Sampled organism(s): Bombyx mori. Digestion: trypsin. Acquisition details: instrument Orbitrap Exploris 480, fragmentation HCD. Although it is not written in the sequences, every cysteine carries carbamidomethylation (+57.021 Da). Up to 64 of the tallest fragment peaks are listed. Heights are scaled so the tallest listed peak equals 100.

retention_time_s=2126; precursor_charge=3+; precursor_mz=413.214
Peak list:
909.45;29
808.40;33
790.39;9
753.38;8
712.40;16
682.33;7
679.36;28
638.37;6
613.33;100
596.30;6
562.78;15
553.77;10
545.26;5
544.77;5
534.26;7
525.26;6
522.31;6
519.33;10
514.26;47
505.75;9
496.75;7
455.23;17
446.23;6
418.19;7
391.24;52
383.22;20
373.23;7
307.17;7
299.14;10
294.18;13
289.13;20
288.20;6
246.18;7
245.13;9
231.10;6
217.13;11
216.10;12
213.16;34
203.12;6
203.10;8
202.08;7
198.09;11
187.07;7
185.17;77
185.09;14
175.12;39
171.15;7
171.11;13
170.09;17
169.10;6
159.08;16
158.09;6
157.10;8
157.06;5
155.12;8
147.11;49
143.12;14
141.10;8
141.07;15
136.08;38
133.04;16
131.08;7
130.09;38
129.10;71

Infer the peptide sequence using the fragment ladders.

A neutral mass of 1236.620 Da follows from the precursor at m/z 413.214 with charge 3+.

y ladder (C-terminus first), start = water + proton (19.018):
y1 147.11: +128.09 = K
y2 294.18: +147.07 = F
y3 391.24: +97.06 = P
y4 519.33: +128.09 = K
y5 679.36: +160.03 = C(+57.02)
y6 808.40: +129.04 = E
y7 909.45: +101.05 = T
Taking the last y ion from MH+ leaves 328.18 = a gap (residues unknown)

These singly charged ions give only part of the sequence: (328.18 Da)TECKPFK.

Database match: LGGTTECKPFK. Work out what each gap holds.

Gap 328.18 -> LGGT (328.175)
Calculated mass 1236.617 Da; observed 1236.620 Da.

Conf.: firm, 99%
Fragment assignments: 147.11 = y_1, 294.18 = y_2, 391.24 = y_3, 519.33 = y_4, 679.36 = y_5, 808.40 = y_6, 909.45 = y_7, 455.23 = y_7^2, 505.75 = y_8^2, 534.26 = y_9^2, 562.78 = y_10^2, 171.11 = b_2, 129.10 = y_1-H2O, 130.09 = y_1-NH3, 373.23 = y_3-H2O, 790.39 = y_6-H2O, 496.75 = y_8-H2O^2, 525.26 = y_9-H2O^2, 553.77 = y_10-H2O^2, 143.12 = a_2, 198.09 = internal-GGT-H2O, 216.10 = internal-GGT, 133.04 = Imm-C(cam)